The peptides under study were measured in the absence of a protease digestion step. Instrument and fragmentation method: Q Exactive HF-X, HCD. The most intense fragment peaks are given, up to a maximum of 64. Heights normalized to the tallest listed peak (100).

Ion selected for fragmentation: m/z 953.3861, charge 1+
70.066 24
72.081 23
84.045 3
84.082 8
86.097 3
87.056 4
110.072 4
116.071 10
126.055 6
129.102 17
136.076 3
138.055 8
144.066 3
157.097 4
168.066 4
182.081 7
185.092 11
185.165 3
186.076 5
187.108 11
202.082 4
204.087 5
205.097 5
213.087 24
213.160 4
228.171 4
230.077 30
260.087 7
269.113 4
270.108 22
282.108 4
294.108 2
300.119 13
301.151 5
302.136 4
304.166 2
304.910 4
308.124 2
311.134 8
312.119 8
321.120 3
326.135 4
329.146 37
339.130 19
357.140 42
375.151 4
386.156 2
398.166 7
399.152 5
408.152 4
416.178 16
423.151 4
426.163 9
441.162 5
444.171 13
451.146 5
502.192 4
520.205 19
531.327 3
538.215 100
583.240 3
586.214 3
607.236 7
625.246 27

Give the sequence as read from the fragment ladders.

The precursor ion at m/z 953.3861 carries charge 1+, so its neutral mass is 952.379 Da.

y fragments, read from the C-terminus, starting with one water and one proton (19.018):
y1 182.081: +163.063 = Y
y2 269.113: +87.032 = S
y3 326.135: +57.022 = G
y4 441.162: +115.027 = D
y5 538.215: +97.053 = P
y6 625.246: +87.031 = S
Remainder from the last y ion to MH+: 328.14 = an unresolved gap

The b series is read from the N-terminus and starts from a proton (1.007):
b2 230.077: +229.070 = a gap, perhaps D + N
b3 329.146: +99.069 = V
b4 416.178: +87.032 = S

That gives [229.070]VSPDGSY; these steps do not settle the rest.

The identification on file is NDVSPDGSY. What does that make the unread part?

The gap of 229.070 is ND, calculated 229.070.
Calculated mass 952.377 Da; observed 952.379 Da.

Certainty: 0.99
What each peak is:
ion	m/z
immonium P	70.066
immonium V	72.081
a1	87.056
immonium Y	136.076
internal-SP-CO	157.097
y1	182.081
internal-SP	185.092
internal-VS	187.108
a2	202.082
internal-PD	213.087
b2	230.077
internal-DGS	260.087
y2	269.113
internal-PDG	270.108
internal-SPD-H2O	282.108
internal-SPD	300.119
a3	301.151
internal-DVS	302.136
y3-H2O	308.124
y3	326.135
b3	329.146
internal-SPDG	357.140
b4-H2O	398.166
b4-NH3	399.152
b4	416.178
y4-H2O	423.151
y4	441.162
y5-H2O	520.205
y5	538.215
y6-H2O	607.236
y6	625.246